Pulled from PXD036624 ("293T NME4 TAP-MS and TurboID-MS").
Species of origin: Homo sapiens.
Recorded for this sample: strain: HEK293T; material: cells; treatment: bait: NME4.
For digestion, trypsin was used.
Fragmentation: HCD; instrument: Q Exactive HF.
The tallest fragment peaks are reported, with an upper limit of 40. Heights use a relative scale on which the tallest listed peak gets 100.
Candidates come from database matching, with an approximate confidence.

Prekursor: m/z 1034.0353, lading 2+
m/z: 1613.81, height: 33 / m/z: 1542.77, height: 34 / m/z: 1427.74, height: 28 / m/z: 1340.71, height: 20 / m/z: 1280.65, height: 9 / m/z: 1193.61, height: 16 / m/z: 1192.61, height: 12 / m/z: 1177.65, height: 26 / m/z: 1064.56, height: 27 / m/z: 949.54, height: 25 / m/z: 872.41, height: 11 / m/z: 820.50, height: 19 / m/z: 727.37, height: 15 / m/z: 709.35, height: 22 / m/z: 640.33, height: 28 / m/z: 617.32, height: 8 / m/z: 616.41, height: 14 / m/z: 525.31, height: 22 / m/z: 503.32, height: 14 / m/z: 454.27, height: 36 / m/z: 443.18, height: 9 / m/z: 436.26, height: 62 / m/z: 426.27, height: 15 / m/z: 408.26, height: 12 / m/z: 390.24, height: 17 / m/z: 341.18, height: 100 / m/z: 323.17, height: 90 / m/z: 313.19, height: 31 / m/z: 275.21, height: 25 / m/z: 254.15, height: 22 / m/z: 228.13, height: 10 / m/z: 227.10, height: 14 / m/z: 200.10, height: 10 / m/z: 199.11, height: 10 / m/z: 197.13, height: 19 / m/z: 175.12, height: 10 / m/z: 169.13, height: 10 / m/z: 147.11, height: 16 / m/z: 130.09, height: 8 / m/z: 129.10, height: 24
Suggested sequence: (+26)-LGGSLADSYLDEGFLLDKK, 90%
PTMs: an acetaldehyde adduct on the N-terminus
Precursor error: -0.6 ppm
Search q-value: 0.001
Organism: Homo sapiens
Neutral mass: 2066.056 Da
Assigned peaks:
mz,ion
129.10,y1-H2O
130.09,y1-NH3
147.11,y1
169.13,a2
197.13,b2
254.15,b3
275.21,y2
313.19,a4
323.17,b4-H2O
341.18,b4
390.24,y3
426.27,a5
436.26,b5-H2O
454.27,b5
503.32,y4
525.31,b6
616.41,y5
640.33,b7
709.35,b8-H2O
727.37,b8
820.50,y7
872.41,b9-H2O
949.54,y8
1064.56,y9
1177.65,y10
1340.71,y11
1427.74,y12
1542.77,y13
1613.81,y14